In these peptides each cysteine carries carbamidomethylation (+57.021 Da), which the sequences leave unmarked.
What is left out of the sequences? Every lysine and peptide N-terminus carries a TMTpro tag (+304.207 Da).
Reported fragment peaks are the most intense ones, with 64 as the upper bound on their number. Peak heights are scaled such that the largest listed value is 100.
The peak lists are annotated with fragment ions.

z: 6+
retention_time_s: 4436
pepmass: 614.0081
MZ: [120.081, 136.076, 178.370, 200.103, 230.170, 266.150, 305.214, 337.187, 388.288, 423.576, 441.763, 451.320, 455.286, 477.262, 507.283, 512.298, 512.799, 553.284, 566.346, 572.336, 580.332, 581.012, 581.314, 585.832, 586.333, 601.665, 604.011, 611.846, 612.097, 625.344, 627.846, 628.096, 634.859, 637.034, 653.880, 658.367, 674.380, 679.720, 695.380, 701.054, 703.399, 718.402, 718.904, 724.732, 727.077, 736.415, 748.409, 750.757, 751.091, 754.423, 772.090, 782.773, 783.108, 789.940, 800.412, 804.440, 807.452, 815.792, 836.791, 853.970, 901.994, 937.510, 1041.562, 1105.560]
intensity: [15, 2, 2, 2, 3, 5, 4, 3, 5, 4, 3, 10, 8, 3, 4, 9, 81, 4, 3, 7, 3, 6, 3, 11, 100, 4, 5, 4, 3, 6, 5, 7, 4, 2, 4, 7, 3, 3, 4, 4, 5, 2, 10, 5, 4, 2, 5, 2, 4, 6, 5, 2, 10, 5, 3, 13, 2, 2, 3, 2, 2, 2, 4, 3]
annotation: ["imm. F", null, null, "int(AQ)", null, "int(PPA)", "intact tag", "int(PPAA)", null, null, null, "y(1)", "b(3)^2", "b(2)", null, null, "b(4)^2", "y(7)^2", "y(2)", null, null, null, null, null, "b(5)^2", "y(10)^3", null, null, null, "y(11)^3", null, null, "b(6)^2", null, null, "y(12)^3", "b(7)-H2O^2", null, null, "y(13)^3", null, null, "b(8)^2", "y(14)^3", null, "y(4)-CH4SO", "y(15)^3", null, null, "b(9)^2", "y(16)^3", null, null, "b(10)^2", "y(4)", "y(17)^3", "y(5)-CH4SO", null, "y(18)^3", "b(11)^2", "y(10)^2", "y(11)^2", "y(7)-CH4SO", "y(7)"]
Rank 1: GDKDFPPAAAQVAHQKPHASM[Oxidation]DK (confidence 0.99)
Modified residues: oxidation on M21 | Chemical formula: C138[13C]28H264N36[15N]8O46S | Theoretical neutral mass: 3678.0094 Da | Precursor error: -1.2 ppm | Share of listed intensity explained: 72% | Bond coverage: 16 of 22 | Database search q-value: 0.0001 | Protein's organism: Mus musculus | Observed mass: 3678.005 Da

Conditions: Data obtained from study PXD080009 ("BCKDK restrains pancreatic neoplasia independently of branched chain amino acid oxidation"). The sample was prepared from Mus musculus. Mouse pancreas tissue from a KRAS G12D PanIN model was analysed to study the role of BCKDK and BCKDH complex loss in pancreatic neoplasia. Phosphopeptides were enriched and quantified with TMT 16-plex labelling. The protease used was trypsin. Which instrument and fragmentation? Orbitrap Fusion Lumos and HCD.